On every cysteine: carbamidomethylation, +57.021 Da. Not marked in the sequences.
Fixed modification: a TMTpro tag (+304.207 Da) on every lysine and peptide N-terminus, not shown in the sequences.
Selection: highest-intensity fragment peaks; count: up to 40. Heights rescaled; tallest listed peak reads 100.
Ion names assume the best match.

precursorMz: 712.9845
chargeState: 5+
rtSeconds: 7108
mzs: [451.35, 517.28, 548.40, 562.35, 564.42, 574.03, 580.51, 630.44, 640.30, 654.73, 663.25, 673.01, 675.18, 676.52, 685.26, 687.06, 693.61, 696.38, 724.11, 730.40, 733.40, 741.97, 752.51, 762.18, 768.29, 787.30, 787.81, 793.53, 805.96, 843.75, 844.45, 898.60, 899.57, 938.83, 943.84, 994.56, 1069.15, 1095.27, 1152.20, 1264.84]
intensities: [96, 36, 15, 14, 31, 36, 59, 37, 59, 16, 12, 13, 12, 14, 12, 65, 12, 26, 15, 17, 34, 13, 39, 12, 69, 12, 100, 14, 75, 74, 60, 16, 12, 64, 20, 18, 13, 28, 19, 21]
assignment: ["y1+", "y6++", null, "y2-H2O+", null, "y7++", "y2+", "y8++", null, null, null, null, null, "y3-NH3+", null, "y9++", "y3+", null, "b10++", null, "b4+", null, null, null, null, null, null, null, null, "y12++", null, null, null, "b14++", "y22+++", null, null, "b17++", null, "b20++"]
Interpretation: ADLEPESFRPNLSDPSELLLPDQIEK
Match probability: 90%
Mods: only the fixed ones | Elemental formula: C146[13C]14H256N34[15N]4O52 | Cleavages seen: 10 of 25 | From protein: Oxidation resistance protein 1 (Oxr1, Q4KMM3) | Location: 689-714 | Species: Mus musculus

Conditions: Derived from Mus musculus. Experimental condition: material: retina; mixed conditions: nine mouse strains at 4, 12 and 18 months, both sexes, plus pooled carrier channel. Digest: trypsin. The spectra come from Orbitrap Eclipse, and fragmentation was by CID. The fragment scans are low resolution (about ±0.5 m/z).